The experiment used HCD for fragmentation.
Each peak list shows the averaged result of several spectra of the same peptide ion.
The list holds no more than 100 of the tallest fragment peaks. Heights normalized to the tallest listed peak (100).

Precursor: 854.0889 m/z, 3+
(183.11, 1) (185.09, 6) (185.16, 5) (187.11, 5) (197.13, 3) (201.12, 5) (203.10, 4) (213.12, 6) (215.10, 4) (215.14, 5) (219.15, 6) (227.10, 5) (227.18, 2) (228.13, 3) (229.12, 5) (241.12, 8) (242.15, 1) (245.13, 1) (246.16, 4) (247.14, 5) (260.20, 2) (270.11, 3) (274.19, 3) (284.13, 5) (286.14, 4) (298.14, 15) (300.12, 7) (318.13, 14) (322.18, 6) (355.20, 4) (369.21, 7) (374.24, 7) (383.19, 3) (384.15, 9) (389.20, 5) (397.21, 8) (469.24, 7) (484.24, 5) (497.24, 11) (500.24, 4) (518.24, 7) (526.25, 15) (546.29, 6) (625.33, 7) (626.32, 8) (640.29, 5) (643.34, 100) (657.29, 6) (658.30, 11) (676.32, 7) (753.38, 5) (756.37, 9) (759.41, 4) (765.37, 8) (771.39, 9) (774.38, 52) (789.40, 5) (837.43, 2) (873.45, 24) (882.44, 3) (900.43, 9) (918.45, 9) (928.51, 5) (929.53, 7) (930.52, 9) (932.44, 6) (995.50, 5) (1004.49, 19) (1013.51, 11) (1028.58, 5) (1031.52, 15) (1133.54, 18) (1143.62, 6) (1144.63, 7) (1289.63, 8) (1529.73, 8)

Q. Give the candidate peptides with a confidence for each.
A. TTDVTGTIELPE[Methyl]GVEMVMPGDNIK - 99%

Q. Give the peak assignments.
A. 183.11 -> int. VT-H2O, 185.09 -> b2-H2O, 187.11 -> int. DV-CO, 197.13 -> int. TI-H2O, 201.12 -> int. VT, 203.10 -> b2, 213.12 -> int. PE[Methyl]-CO, 215.10 -> int. DV, 215.14 -> int. TI, 228.13 -> int. NI, 229.12 -> int. VE, 241.12 -> int. PE[Methyl], 260.20 -> y2, 270.11 -> int. PGD, 286.14 -> int. GVE, 298.14 -> int. PE[Methyl]G, 300.12 -> b3-H2O, 318.13 -> b3, 322.18 -> y6++, 374.24 -> y3, 384.15 -> int. PGDN, 397.21 -> int. PE[Methyl]GV, 497.24 -> int. PGDNI, 500.24 -> b5-H2O, 518.24 -> b5, 526.25 -> int. PE[Methyl]GVE, 546.29 -> y5, 625.33 -> y6-H2O, 626.32 -> y6-NH3, 643.34 -> y6, 657.29 -> int. PE[Methyl]GVEM, 658.30 -> b7-H2O, 676.32 -> b7, 756.37 -> y7-H2O, 765.37 -> y14++, 771.39 -> b8-H2O, 774.38 -> y7, 789.40 -> b8, 873.45 -> y8, 900.43 -> b9-H2O, 918.45 -> b9, 1004.49 -> y9, 1013.51 -> b10-H2O, 1031.52 -> b10, 1133.54 -> y10, 1289.63 -> y12, 1529.73 -> y14

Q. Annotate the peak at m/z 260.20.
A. The ion y2 gives the peak at m/z 260.20; it corresponds to the last 2 residues (IK), charge 1+.